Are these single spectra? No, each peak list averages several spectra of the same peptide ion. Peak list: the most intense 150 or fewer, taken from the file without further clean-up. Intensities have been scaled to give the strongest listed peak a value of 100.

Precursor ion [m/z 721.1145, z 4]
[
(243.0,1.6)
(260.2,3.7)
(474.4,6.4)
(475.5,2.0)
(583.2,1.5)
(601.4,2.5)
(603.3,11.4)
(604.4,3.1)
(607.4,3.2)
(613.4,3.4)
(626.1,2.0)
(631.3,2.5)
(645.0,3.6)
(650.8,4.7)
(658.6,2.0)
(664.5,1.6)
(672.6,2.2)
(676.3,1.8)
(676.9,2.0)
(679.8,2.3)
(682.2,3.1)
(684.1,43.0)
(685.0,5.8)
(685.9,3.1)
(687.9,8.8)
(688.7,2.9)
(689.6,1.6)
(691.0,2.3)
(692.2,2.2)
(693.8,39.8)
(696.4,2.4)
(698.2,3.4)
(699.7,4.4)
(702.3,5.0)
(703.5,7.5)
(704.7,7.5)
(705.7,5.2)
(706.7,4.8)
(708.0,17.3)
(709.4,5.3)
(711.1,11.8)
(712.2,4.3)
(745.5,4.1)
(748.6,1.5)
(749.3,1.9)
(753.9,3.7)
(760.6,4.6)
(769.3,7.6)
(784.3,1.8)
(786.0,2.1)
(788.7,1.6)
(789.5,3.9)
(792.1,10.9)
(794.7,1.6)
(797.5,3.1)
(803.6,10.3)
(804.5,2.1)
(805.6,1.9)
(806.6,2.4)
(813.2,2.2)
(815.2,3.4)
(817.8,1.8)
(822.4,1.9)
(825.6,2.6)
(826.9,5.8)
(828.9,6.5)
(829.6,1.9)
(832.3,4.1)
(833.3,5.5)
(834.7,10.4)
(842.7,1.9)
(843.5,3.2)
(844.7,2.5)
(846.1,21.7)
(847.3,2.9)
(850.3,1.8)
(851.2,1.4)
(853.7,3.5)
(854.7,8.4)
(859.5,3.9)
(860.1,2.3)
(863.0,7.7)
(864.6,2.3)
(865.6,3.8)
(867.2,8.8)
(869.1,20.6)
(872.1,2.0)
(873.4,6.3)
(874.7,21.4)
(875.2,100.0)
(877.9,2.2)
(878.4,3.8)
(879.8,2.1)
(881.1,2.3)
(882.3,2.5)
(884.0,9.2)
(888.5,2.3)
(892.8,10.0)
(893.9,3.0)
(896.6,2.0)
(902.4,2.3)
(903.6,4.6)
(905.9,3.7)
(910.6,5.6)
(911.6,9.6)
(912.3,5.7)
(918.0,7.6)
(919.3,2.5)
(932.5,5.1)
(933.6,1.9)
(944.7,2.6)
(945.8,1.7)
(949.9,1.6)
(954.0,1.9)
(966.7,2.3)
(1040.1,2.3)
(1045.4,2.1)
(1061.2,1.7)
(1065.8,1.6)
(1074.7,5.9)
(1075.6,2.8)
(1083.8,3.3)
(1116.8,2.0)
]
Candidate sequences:
1) MQSTEALPERAEAVHDALESLESVLR [very strong, 98%]
Modifications: none; Chemical formula: C121H201N35O44S; Calculated mass: 2880.4287 Da; Share of listed intensity explained: 39%; Bond coverage: 8 of 25; Species: Rattus norvegicus; Residues the ladder does not order: M1-Q2, T4-A11, E12-D16, A17-L18, S20-L21, S23-R26
Ions assigned: 474.4 (y4), 603.3 (y5), 803.6 (y7), 932.5 (y8), 1116.8 (y10), 834.7 (y15++), 846.1 (y23+++), 875.2 (y24+++), 260.2 (b2), 693.8 (b19+++), 869.1 (y24-H2O+++), 874.7 (b16-H2O++), 708.0 (b13++ or y19+++), 475.5 (y4 isotope), 604.4 (y5 isotope), 804.5 (y7 isotope), 933.6 (y8 isotope)

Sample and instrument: Sampled organism(s): Rattus norvegicus. Note that fragmentation was by CID. Expect fragment mass errors of up to 0.5 m/z.